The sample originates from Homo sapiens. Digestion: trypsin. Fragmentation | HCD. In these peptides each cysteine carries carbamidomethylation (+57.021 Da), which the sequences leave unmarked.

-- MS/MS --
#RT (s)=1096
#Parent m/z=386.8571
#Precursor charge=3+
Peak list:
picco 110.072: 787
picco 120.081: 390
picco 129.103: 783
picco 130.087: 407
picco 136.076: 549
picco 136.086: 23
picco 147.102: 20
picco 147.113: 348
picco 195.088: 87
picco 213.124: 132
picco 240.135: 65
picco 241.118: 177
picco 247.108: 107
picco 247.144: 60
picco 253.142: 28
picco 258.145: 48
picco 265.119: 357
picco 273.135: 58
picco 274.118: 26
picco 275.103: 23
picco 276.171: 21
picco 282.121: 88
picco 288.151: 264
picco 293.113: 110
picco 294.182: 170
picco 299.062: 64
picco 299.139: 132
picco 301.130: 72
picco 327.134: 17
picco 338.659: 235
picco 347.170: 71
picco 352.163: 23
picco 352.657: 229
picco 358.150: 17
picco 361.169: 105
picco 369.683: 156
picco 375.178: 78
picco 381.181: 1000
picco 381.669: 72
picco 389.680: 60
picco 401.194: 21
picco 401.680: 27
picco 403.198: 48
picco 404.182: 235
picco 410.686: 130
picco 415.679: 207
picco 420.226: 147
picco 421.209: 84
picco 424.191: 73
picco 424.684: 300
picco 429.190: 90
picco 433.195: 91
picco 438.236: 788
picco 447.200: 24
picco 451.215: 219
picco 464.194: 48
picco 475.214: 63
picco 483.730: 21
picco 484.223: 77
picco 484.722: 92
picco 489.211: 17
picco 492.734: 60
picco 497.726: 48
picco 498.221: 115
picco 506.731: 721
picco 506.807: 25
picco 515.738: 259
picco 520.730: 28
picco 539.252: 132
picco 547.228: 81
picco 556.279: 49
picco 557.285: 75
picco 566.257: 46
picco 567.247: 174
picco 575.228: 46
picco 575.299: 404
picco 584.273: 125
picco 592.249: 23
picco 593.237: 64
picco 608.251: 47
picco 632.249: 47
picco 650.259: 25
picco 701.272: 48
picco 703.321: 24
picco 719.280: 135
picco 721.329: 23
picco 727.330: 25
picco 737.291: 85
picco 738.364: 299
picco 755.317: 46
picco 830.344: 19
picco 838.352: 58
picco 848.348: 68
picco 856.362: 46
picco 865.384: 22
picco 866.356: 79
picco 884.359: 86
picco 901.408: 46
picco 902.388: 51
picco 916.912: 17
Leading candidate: KEYYHGSFK [very high]
From protein: Transmembrane protease serine 11A (TMPRSS11A, Q6ZMR5) | Protein positions: 48-56 | Protein's organism: Homo sapiens | Precursor neutral mass: 1157.549 Da | Order not fixed by the main ion series: none
Identified fragments:
- immonium H, 110.072
- immonium F, 120.081
- y1-H2O, 129.103
- y1-NH3, 130.087
- immonium Y, 136.076
- y1, 147.113
- int(HG), 195.088
- b2-H2O, 240.135
- b2-NH3, 241.118
- b2, 258.145
- int(EY-CO), 265.119
- int(YH-CO), 273.135
- int(EY-H2O), 275.103
- y2-H2O, 276.171
- int(HGS), 282.121
- y5^2+, 288.151
- int(EY), 293.113
- y2, 294.182
- int(YY-CO), 299.139
- int(YH), 301.130
- int(YY), 327.134
- b5-H2O^2+, 352.163
- b5-NH3^2+, 352.657
- int(YHG), 358.150
- b5^2+, 361.169
- y6^2+, 369.683
- precursor-NH3^3+, 381.181
- b6^2+, 389.680
- b3-H2O, 403.198
- b3-NH3, 404.182
- y4-H2O, 420.226
- b3, 421.209
- b7-H2O^2+, 424.191
- b7-NH3^2+, 424.684
- int(HGSF), 429.190
- b7^2+, 433.195
- y4, 438.236
- y7^2+, 451.215
- int(YYH), 464.194
- b8-H2O^2+, 497.726
- b8-NH3^2+, 498.221
- b8^2+, 506.731
- y8^2+, 515.738
- a4, 556.279
- y5-H2O, 557.285
- b4-H2O, 566.257
- b4-NH3, 567.247
- y5, 575.299
- b4, 584.273
- int(EYYH), 593.237
- b5-H2O, 703.321
- b5, 721.329
- y6, 738.364
- b7, 865.384